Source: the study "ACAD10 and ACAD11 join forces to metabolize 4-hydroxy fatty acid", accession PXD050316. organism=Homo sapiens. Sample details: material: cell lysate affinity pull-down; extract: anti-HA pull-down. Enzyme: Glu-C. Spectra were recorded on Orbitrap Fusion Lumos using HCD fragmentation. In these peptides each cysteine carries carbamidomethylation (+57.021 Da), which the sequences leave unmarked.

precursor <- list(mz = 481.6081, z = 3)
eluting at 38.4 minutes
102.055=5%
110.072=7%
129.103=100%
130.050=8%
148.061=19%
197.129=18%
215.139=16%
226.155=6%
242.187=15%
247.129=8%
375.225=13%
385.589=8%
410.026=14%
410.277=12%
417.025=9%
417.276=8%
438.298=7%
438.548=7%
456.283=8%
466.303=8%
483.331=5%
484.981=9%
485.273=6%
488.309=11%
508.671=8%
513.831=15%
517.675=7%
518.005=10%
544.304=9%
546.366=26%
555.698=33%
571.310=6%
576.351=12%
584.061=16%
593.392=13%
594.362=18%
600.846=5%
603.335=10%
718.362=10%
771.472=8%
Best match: ELLKQLDDLKVE (high)
Modifications: none; Molecular formula: C64H111N15O22; Calculated mass: 1441.8028 Da; Intensity explained: 30%; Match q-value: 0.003; Protein match: Large ribosomal subunit protein uL29 (RPL35, P42766); Residues: 16-27; Observed mass: 1441.802 Da; Order not fixed by the main ion series: E1-L2, K4-L6
Matched peaks:
ion	m/z
y1	148.061
y2	247.129
y3	375.225
y4	488.309
y5	603.335
y6	718.362
y9^2+	544.304
y10^2+	600.846
y1-H2O	130.050
b4-H2O	466.303
b5-H2O	594.362
a1	102.055
a2	215.139
DLKV internal	456.283
LLKQ internal	483.331
KQLD internal	485.273